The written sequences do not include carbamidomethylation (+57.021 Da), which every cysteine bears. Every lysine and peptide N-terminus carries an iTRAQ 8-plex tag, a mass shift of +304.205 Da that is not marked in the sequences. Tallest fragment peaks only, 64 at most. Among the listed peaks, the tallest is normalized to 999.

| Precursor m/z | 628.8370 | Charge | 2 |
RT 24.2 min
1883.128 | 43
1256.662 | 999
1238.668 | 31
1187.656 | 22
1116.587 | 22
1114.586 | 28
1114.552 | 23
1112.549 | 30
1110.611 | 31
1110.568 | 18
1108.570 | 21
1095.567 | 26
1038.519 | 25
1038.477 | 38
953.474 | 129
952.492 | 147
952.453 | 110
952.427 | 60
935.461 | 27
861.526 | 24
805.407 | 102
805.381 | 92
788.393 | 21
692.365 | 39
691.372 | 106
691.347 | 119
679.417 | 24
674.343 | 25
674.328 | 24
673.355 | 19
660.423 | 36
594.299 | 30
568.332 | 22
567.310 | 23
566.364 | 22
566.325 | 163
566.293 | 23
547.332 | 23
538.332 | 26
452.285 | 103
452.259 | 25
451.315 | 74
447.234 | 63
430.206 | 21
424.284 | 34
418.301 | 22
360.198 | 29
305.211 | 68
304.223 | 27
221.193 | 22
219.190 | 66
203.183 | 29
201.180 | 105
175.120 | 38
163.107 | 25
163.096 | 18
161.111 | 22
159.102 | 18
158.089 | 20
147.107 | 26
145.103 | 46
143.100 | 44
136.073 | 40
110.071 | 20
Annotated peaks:
- 175.120: y1
- 360.198: y4
- 447.234: y5
- 594.299: y6
- 691.347: y7
- 805.407: y8
- 452.285: b1
- 566.325: b2
- 430.206: y5-NH3
- 673.355: y7-H2O
- 674.328: y7-NH3
- 424.284: a1
- 538.332: a2
Likeliest peptide: FNPFSGAGR, probability 0.99
Mods: only the fixed ones
Calculated monoisotopic mass: 1255.6616 Da
Matched intensity: 20%
Backbone bonds with an ion: 6 of 8
Order not fixed by the main ion series: G6-G8

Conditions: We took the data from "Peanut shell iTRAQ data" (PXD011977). Species of origin: Arachis hypogaea. The sample: run type: fraction series; material: shell; extract: high-pH reversed-phase peptide fraction; itraq channels: mixed treatment conditions. For digestion, trypsin was used. Instrument of acquisition: TripleTOF 5600.